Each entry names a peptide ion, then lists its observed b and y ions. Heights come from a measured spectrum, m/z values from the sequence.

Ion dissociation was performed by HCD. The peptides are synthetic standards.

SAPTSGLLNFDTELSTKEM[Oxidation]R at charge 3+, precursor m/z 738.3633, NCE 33
[159.076,0.262] b2
[175.119,0.310] y1
[256.129,0.048] b3
[322.154,0.357] y2
[384.189,0.143] y6++
[440.731,0.167] y7++
[451.197,0.286] y3
[555.777,0.262] y9++
[613.290,0.167] y10++
[614.314,0.048] b7
[680.340,0.357] y5
[686.824,0.310] y11++
[743.846,0.690] y12++
[767.372,0.738] y6
[800.388,0.786] y13++
[856.930,0.214] y14++
[880.456,0.476] y7
[885.441,0.381] y15++
[928.957,1.000] y16++
[946.468,0.119] b18++
[979.480,0.690] y17++
[1009.498,0.310] y8
[1028.007,0.262] y18++
[1110.546,0.357] y9
[1225.573,0.428] y10
[1486.684,0.167] y12

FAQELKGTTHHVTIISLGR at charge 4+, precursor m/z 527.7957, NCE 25
[173.116,0.043] y3++
[175.119,0.043] y1
[216.632,0.065] y4++
[219.113,0.326] b2
[232.140,0.152] y2
[273.174,0.087] y5++
[345.224,0.174] y3
[347.171,0.087] b3
[417.547,0.130] b11+++
[432.257,0.913] y4
[450.570,0.109] b12+++
[476.214,0.065] b4
[484.253,0.304] b13+++
[498.303,0.109] y9++
[521.947,0.130] b14+++
[544.990,0.087] y15+++
[545.341,0.413] y5
[557.288,0.065] b10++
[588.004,0.087] y16+++
[589.298,0.043] b5
[625.817,0.152] b11++
[630.690,0.935] y17+++
[654.369,1.000] y18+++
[658.425,0.130] y6
[675.352,0.239] b12++
[696.391,0.152] y13++
[725.875,0.370] b13++
[759.472,0.304] y7
[774.414,0.065] b7
[782.418,0.587] b14++
[858.541,0.065] y8

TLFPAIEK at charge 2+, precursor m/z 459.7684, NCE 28
[147.113,0.050] y1
[215.139,0.440] b2
[276.155,0.060] y2
[279.168,0.060] y5++
[352.703,0.090] y6++
[362.207,0.030] b3
[389.239,0.070] y3
[460.277,0.080] y4
[530.297,0.010] b5
[557.329,0.640] y5
[704.398,1.000] y6
[817.482,0.040] y7

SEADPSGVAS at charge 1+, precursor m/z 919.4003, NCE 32
[177.087,0.060] y2
[217.082,0.320] b2
[288.119,0.110] b3
[333.177,0.020] y4
[403.146,0.280] b4
[500.199,0.050] b5
[517.262,1.000] y6
[587.231,0.090] b6
[632.289,0.050] y7
[644.252,0.280] b7
[743.321,0.600] b8
[814.358,0.140] b9